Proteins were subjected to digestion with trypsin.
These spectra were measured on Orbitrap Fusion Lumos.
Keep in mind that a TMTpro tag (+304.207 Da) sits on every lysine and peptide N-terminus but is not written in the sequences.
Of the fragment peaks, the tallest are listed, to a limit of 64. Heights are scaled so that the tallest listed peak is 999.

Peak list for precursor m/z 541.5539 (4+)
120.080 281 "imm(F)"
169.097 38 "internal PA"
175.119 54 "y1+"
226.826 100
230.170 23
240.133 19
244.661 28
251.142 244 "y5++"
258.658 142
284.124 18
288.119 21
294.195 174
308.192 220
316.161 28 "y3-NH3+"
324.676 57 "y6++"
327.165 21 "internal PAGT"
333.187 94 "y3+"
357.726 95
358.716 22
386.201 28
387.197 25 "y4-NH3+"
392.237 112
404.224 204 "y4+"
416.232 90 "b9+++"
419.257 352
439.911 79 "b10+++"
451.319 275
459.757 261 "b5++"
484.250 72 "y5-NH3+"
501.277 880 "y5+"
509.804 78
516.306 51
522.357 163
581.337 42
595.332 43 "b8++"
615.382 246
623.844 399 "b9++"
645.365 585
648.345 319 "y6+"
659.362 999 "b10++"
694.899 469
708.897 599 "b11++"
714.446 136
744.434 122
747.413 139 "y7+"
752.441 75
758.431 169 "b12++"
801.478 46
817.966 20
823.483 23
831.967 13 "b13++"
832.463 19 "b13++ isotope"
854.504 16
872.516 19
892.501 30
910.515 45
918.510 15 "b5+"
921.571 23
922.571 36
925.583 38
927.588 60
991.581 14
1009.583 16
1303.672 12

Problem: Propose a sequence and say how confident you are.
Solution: RRGEDISAGAVVFPAGTR
ID confidence: near certain, 99%
Probably co-isolated: NPVVSAETAK, 3+, precursor 541.99. Ions: 451.319 = y1+, 516.306 = b2+, 522.357 = y2+, 615.382 = b3+, 714.446 = b4+, 752.441 = y4+, 801.478 = b5+, 823.483 = y5+, 872.516 = b6+, 910.515 = y6+, 1009.583 = y7+